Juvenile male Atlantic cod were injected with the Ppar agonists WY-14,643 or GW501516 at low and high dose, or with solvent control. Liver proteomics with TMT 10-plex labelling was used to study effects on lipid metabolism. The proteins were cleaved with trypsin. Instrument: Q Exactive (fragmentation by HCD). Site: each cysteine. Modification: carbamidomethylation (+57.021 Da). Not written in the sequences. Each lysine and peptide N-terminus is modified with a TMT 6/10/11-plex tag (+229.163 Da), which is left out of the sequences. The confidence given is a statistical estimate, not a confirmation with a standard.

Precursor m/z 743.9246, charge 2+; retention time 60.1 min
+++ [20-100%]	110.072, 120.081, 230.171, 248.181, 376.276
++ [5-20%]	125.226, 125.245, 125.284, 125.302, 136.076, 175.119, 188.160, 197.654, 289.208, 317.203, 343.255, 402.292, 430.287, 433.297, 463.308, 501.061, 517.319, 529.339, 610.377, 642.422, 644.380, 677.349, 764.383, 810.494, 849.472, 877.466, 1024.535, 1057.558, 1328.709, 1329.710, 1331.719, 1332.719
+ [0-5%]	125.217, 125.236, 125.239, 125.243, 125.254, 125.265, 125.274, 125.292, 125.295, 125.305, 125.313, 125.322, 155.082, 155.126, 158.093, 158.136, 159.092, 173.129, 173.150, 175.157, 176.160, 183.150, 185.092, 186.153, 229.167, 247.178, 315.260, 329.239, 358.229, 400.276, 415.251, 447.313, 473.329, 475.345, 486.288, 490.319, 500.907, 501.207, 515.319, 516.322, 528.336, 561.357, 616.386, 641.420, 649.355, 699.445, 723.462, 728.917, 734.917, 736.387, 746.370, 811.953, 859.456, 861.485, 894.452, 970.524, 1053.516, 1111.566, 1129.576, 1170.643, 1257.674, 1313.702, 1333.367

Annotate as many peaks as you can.
376.276 is y1 +K; 463.308 is y2 +S; 610.377 is y3 +F; 723.462 is y4 +I; 810.494 is y5 +S; 970.524 is y6 +C; 1057.558 is y7 +S; 1170.643 is y8 +I; 317.203 is b1 +S; 430.287 is b2 +I; 517.319 is b3 +S; 677.349 is b4 +C; 764.383 is b5 +S; 877.466 is b6 +I; 1024.535 is b7 +F; 1111.566 is b8 +S; 746.370 is b5-H2O; 859.456 is b6-H2O; 289.208 is a1; 402.292 is a2; 649.355 is a4; 736.387 is a5; 849.472 is a6; 734.917 is prec-H2O^2; 120.081 is Imm-F; 230.171 is cleaved tag

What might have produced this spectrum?
SISCSIFSK [99%]

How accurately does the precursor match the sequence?
Error in ppm: +5.3 (calculated m/z 743.9206).

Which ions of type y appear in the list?
y1, y2, y3, y4, y5, y6, y7 and y8.

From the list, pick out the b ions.
b1, b2, b3, b4, b5, b6, b7 and b8.

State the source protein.
Deleted in malignant brain tumors 1 protein-like (A0A8C4ZAT6), residues 875 to 883.